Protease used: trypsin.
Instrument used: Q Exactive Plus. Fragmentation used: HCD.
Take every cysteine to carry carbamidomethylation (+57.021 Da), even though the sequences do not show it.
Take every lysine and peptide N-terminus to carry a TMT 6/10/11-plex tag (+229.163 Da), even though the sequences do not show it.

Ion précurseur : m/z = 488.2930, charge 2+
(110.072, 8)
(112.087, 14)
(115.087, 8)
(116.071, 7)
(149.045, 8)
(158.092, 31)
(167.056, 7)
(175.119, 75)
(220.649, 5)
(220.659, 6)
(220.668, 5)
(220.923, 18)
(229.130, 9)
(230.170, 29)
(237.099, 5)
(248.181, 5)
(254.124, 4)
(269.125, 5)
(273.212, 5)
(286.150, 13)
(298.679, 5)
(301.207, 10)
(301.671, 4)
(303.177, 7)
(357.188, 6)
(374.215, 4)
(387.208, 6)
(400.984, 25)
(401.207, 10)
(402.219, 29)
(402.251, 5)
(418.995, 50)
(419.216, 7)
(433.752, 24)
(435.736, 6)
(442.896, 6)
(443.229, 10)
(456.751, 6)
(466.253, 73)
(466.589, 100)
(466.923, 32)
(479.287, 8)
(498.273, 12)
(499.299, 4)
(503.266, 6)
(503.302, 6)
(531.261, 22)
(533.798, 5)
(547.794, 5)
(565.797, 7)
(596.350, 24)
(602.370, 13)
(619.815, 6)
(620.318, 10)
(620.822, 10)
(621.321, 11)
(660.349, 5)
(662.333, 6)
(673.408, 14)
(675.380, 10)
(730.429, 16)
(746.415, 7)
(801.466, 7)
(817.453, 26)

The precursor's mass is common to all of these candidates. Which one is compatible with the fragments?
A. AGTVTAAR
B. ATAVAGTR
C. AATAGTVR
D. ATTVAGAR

Option: D; peptide: ATTVAGAR. Count of matched b and y ions: 5 for A, 6 for B, 5 for C and 11 for D.

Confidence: near certain, 99%
Marked peaks: imm(R-17) = 112.087, y1-17 = 158.092, y1 = 175.119, y2-17 = 229.130, intact tag = 230.170, a1 = 273.212, y3-17 = 286.150, b1 = 301.207, y3 = 303.177, y4-17 = 357.188, y4 = 374.215, b2 = 402.251, parent-18^2+ = 479.287, b3 = 503.302, b4 = 602.370, b5 = 673.408, y7 = 675.380, b6 = 730.429, b7 = 801.466